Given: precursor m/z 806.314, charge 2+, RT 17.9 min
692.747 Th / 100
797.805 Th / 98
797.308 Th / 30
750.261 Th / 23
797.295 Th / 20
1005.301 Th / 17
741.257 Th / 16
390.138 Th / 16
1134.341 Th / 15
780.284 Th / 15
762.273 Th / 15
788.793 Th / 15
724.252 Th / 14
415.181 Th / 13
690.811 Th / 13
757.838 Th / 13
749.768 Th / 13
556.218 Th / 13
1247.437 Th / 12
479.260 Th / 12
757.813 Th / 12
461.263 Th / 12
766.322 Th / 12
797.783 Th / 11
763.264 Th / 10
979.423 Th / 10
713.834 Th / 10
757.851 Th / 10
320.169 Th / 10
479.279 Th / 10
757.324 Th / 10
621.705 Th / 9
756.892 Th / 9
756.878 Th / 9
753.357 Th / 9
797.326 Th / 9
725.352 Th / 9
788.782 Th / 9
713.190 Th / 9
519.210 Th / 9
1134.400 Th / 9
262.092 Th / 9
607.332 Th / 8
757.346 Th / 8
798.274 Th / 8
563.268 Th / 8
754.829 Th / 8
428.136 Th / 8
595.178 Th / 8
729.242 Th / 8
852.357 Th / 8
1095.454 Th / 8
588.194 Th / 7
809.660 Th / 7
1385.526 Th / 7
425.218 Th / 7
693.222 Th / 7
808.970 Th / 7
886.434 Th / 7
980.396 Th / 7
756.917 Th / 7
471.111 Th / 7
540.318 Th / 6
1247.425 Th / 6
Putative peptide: INHLEY(ph)EDQY(ph)K
Conf.: 99%
PTMs: phosphorylation on Y6 and phosphorylation on Y10
Intensity explained: 29%
Backbone bonds with an ion: 7 of 10
Protein match: Double-strand-break repair protein rad21 homolog (RAD21, O60216)
Protein positions: 206-216
Order taken from the database: E7-Q9, Y10-K11
Annotation:
692.747 Th / 100 <y9²⁺>
797.805 Th / 98 <none>
797.308 Th / 30 <p-H2O²⁺>
750.261 Th / 23 <none>
797.295 Th / 20 <none>
1005.301 Th / 17 <y6>
741.257 Th / 16 <y10-NH3²⁺>
390.138 Th / 16 <y2>
1134.341 Th / 15 <y7>
780.284 Th / 15 <none>
762.273 Th / 15 <y5>
788.793 Th / 15 <none>
724.252 Th / 14 <b10-H2O²⁺>
415.181 Th / 13 <none>
690.811 Th / 13 <none>
757.838 Th / 13 <none>
749.768 Th / 13 <y10²⁺>
556.218 Th / 13 <none>
1247.437 Th / 12 <none>
479.260 Th / 12 <none>
757.813 Th / 12 <none>
461.263 Th / 12 <none>
766.322 Th / 12 <none>
797.783 Th / 11 <none>
763.264 Th / 10 <none>
979.423 Th / 10 <none>
713.834 Th / 10 <none>
757.851 Th / 10 <none>
320.169 Th / 10 <none>
479.279 Th / 10 <none>
757.324 Th / 10 <p-H3PO4²⁺>
621.705 Th / 9 <none>
756.892 Th / 9 <none>
756.878 Th / 9 <none>
753.357 Th / 9 <none>
797.326 Th / 9 <none>
725.352 Th / 9 <none>
788.782 Th / 9 <none>
713.190 Th / 9 <none>
519.210 Th / 9 <none>
1134.400 Th / 9 <none>
262.092 Th / 9 <none>
607.332 Th / 8 <none>
757.346 Th / 8 <none>
798.274 Th / 8 <none>
563.268 Th / 8 <none>
754.829 Th / 8 <none>
428.136 Th / 8 <none>
595.178 Th / 8 <none>
729.242 Th / 8 <none>
852.357 Th / 8 <none>
1095.454 Th / 8 <none>
588.194 Th / 7 <none>
809.660 Th / 7 <none>
1385.526 Th / 7 <none>
425.218 Th / 7 <none>
693.222 Th / 7 <none>
808.970 Th / 7 <none>
886.434 Th / 7 <none>
980.396 Th / 7 <none>
756.917 Th / 7 <none>
471.111 Th / 7 <none>
540.318 Th / 6 <none>
1247.425 Th / 6 <y8>

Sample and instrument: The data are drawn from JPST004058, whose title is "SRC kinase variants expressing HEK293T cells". The biological material was derived from Homo sapiens. Recorded for this sample: strain: HEK293T; material: cell lysate; extract: TiO2 phosphopeptide enrichment. The proteins underwent trypsin digestion.